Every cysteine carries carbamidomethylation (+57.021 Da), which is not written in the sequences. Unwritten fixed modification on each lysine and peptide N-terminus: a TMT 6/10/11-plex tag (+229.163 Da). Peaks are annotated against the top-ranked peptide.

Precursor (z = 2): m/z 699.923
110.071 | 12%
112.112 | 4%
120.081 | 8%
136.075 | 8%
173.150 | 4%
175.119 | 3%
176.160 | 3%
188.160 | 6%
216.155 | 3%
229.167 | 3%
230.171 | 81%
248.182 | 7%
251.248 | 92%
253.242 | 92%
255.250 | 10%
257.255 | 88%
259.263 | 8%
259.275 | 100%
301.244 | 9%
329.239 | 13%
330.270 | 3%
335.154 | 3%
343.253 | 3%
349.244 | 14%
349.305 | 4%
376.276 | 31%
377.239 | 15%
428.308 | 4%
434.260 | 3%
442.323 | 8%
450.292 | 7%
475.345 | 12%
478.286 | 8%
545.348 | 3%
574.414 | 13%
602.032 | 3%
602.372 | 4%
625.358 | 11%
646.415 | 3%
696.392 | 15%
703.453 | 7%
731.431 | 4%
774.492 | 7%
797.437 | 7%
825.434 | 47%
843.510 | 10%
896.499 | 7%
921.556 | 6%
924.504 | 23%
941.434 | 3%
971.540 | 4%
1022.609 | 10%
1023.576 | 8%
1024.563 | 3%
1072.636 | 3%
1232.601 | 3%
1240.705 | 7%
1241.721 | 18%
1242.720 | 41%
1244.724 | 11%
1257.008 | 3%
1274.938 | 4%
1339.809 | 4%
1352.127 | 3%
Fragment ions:
120.08 F immonium
230.17 cleaved tag
349.24 a(1)
376.28 y(1)
377.24 b(1)
450.29 a(2)
475.35 y(2)
478.29 b(2)
574.41 y(3)
625.36 b(3)
696.39 b(4)
703.45 y(4)
774.49 y(5)
797.44 a(5)
825.43 b(5)
921.56 y(6)
924.50 b(6)
1022.61 y(7)
1023.58 b(7)
Best match: FTFAEVVK (99%)
Mods: only the fixed ones
Elemental formula: C62[13C]8H109N11[15N]2O16
Theoretical neutral mass: 1397.8324 Da
Backbone bonds with an ion: 7 of 7
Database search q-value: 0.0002
Measured neutral mass: 1397.831 Da
Residues the ladder does not order: none

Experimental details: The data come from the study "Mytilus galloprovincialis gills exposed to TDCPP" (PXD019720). The sample comes from Mytilus galloprovincialis. Conditions of this sample: run type: fraction series; material: gills; mixed conditions: control, solvent control (acetone) and TDCPP 10 µg/L at 7 and 28 days; extract: high pH reversed-phase peptide fraction; fraction: fraction 7. Digestion enzyme: trypsin. Run on LTQ Orbitrap Elite.